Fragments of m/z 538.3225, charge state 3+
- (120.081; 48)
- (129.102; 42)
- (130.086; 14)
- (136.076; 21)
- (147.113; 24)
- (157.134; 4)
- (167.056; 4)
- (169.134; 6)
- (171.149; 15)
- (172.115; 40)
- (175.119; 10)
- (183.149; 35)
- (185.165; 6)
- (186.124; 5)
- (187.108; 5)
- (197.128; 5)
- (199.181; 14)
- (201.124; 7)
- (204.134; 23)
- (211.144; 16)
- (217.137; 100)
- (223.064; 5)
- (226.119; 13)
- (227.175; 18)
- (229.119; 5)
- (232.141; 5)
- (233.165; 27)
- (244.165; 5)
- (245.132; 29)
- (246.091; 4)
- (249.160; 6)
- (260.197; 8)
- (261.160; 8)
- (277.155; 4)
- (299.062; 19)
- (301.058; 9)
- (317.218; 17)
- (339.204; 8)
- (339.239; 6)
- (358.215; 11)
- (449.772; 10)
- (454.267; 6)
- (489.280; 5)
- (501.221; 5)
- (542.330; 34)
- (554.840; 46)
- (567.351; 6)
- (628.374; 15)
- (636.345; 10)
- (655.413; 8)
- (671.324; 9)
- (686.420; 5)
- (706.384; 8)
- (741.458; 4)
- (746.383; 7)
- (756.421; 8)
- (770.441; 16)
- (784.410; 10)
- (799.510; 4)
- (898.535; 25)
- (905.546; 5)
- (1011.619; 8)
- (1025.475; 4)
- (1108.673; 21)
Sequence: MLLFPIKDLPQLGK
Reliability: secure, 99%
Mods: none | Formula: C77H129N17O18S | Monoisotopic mass: 1611.9422 Da | Bond coverage: 12 of 13 | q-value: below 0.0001 | From protein: DNA topoisomerase 4 subunit A (parC, B6ELZ0) | Position in protein: 658-671 | Species: Aliivibrio salmonicida | Observed mass: 1611.946 Da
Peaks accounted for:
ion	m/z
imm(F)	120.081
y1-H2O	129.102
y1-NH3	130.086
y1	147.113
PI-CO internal	183.149
y2-H2O	186.124
y2-NH3	187.108
LL-CO internal	199.181
DL-CO internal	201.124
y2	204.134
PI internal	211.144
a2	217.137
PQ internal	226.119
LL internal	227.175
DL internal	229.119
LF-CO internal	233.165
b2	245.132
LF internal	261.160
y3	317.218
LPQ internal	339.204
PIK internal	339.239
b3	358.215
y8(2+)	449.772
PIKD internal	454.267
y5	542.330
y10(2+)	554.840
PIKDL internal	567.351
y11(2+)	628.374
y6	655.413
y13(2+)	741.458
y7	770.441
y8	898.535
y9	1011.619
y10	1108.673

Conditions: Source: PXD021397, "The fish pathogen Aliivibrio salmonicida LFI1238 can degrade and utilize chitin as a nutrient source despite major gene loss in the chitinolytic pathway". The sample is from Aliivibrio salmonicida LFI1238. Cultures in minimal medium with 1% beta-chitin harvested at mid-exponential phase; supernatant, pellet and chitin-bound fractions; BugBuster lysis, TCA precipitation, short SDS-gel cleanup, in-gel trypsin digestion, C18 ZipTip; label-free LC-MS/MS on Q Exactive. Sample conditions: strain: LFI1238; medium: minimal medium with 1% beta-chitin as sole carbon source; time: mid-exponential phase. The proteins had been digested by trypsin. Spectra were recorded on Q Exactive using HCD fragmentation.